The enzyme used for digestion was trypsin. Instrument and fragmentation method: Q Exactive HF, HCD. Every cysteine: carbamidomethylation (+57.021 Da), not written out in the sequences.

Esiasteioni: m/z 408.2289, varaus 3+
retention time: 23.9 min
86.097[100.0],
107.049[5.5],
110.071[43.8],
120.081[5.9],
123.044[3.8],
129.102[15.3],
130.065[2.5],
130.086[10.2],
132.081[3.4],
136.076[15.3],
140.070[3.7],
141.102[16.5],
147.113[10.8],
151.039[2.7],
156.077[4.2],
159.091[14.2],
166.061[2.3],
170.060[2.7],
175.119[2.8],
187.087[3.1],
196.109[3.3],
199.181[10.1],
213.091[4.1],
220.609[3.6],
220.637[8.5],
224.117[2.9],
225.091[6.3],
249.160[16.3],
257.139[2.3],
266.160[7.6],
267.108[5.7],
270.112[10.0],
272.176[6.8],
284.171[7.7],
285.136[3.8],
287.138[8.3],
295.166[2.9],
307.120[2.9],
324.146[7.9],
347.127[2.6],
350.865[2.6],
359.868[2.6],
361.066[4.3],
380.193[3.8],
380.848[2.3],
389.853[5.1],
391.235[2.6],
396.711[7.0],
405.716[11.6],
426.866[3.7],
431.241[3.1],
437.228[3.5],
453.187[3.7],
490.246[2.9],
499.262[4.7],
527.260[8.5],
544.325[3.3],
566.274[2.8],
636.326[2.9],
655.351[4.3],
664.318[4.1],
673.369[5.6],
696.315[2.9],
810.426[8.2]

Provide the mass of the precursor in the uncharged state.
The value is 1221.665 Da, the product of (m/z − 1.00728) and 3.

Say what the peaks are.
- 147.113: y1 +K
- 284.171: y2 +H
- 431.241: y3 +F
- 544.325: y4 +L
- 673.369: y5 +E
- 810.426: y6 +H
- 405.716: y6^2
- 129.102: y1-H2O
- 130.086: y1-NH3
- 266.160: y2-H2O
- 655.351: y5-H2O
- 396.711: y6-H2O^2
- 490.246: y7-NH3^2
- 199.181: a2
- 257.139: FH-CO internal
- 267.108: HE internal
- 285.136: FH internal
- 324.146: WH internal
- 380.193: HEL internal
- 437.228: LWH internal
- 453.187: WHE internal
- 527.260: HELF internal
- 566.274: LWHE internal
- 86.097: immonium L/I
- 110.071: immonium H
- 120.081: immonium F
- 159.091: immonium W

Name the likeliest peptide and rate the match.
ILWHELFHK 0.99

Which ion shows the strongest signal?
Assignment for m/z 86.097: immonium L/I, i.e. the immonium ion of leucine or isoleucine.